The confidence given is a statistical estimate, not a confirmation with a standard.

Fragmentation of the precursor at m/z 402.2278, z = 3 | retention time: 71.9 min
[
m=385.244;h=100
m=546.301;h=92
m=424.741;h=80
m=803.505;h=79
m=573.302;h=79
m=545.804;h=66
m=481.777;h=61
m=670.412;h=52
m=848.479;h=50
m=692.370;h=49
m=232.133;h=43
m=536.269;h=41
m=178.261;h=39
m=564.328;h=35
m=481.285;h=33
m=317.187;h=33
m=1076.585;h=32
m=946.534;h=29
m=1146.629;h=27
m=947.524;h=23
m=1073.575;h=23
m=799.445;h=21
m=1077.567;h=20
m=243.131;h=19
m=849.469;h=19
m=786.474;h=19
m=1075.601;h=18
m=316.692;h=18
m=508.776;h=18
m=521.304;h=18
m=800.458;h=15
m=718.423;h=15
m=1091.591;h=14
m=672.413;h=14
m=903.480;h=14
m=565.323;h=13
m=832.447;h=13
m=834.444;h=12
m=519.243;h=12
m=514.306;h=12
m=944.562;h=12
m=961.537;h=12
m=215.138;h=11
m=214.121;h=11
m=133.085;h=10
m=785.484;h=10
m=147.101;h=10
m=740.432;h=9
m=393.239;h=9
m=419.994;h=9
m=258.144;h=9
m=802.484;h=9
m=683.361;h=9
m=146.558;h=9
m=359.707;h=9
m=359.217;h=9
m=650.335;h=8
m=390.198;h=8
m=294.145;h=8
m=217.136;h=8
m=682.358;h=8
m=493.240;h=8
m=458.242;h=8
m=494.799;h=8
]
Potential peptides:
1) LEFERRLEL [high]
Backbone bonds with an ion: 8 of 8
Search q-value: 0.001
Protein: E3 ubiquitin-protein ligase LRSAM1 (LRSAM1, Q6UWE0)
Species: Homo sapiens
Assignments:
[
m=385.244;h=100 ?
m=546.301;h=92 y8++
m=424.741;h=80 c6++
m=803.505;h=79 ?
m=573.302;h=79 ?
m=545.804;h=66 c8++
m=481.777;h=61 y7++
m=670.412;h=52 z5
m=848.479;h=50 c6
m=692.370;h=49 c5
m=232.133;h=43 ?
m=536.269;h=41 c4
m=178.261;h=39 ?
m=564.328;h=35 ?
m=481.285;h=33 c7++
m=317.187;h=33 ?
m=1076.585;h=32 ?
m=946.534;h=29 z7
m=1146.629;h=27 ?
m=947.524;h=23 z7+H
m=1073.575;h=23 b8
m=799.445;h=21 z6
m=1077.567;h=20 ?
m=243.131;h=19 b2
m=849.469;h=19 ?
m=786.474;h=19 ?
m=1075.601;h=18 ?
m=316.692;h=18 ?
m=508.776;h=18 ?
m=521.304;h=18 ?
m=800.458;h=15 z6+H
m=718.423;h=15 ?
m=1091.591;h=14 y8
m=672.413;h=14 ?
m=903.480;h=14 ?
m=565.323;h=13 ?
m=832.447;h=13 ?
m=834.444;h=12 ?
m=519.243;h=12 b4
m=514.306;h=12 z4
m=944.562;h=12 ?
m=961.537;h=12 ?
m=215.138;h=11 a2
m=214.121;h=11 ?
m=133.085;h=10 ?
m=785.484;h=10 ?
m=147.101;h=10 ?
m=740.432;h=9 ?
m=393.239;h=9 ?
m=419.994;h=9 ?
m=258.144;h=9 ?
m=802.484;h=9 ?
m=683.361;h=9 ?
m=146.558;h=9 ?
m=359.707;h=9 ?
m=359.217;h=9 z3+H
m=650.335;h=8 ?
m=390.198;h=8 b3
m=294.145;h=8 ?
m=217.136;h=8 ?
m=682.358;h=8 ?
m=493.240;h=8 ?
m=458.242;h=8 ?
m=494.799;h=8 ?
]

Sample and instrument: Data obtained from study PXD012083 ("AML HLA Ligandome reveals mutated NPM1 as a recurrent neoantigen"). Sampled organism(s): Homo sapiens. Sample details: clinical group: acute myeloid leukemia; extract: HLA-bound peptides (immunoprecipitation). These peptides were analyzed without prior protease digestion. Peptides were fragmented with EThcD.